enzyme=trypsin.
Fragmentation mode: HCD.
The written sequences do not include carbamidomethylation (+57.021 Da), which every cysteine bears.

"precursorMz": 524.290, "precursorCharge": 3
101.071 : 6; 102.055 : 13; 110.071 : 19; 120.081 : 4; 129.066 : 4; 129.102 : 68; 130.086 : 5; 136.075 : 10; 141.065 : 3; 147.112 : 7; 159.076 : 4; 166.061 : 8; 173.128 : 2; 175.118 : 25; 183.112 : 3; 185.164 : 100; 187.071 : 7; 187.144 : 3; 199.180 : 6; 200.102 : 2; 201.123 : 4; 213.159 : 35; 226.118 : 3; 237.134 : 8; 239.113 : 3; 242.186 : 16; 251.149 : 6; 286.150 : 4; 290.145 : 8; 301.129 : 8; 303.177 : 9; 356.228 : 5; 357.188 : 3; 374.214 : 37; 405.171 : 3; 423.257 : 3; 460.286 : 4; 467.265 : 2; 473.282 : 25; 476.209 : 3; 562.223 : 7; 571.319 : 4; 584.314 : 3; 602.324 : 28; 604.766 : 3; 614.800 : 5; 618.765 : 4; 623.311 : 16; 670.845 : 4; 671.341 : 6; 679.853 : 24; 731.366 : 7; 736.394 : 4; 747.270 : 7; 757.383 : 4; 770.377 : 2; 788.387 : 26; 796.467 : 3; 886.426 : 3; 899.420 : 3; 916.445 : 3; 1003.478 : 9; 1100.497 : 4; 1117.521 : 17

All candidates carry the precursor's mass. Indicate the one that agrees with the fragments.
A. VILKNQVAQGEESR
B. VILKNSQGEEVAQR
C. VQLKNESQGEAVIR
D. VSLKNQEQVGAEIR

Candidate B.

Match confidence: secure, 99%
Annotation: 101.07 (immonium Q), 102.06 (immonium E), 159.08 (int(GE-CO)), 175.12 (y1), 185.16 (a2), 187.07 (int(GE)), 200.10 (int(AQ)), 213.16 (b2), 242.19 (int(LK)), 286.15 (y2-NH3), 303.18 (y2), 356.23 (int(LKN)), 357.19 (y3-NH3), 374.21 (y3), 473.28 (y4), 584.31 (y5-H2O), 602.32 (y5), 614.80 (y11-NH3++), 623.31 (y11++), 670.85 (y12-H2O++), 671.34 (y12-NH3++), 679.85 (y12++), 731.37 (y6), 736.39 (y13++), 770.38 (y7-H2O), 788.39 (y7), 899.42 (y8-NH3), 916.45 (y8), 1003.48 (y9), 1100.50 (y10-NH3), 1117.52 (y10)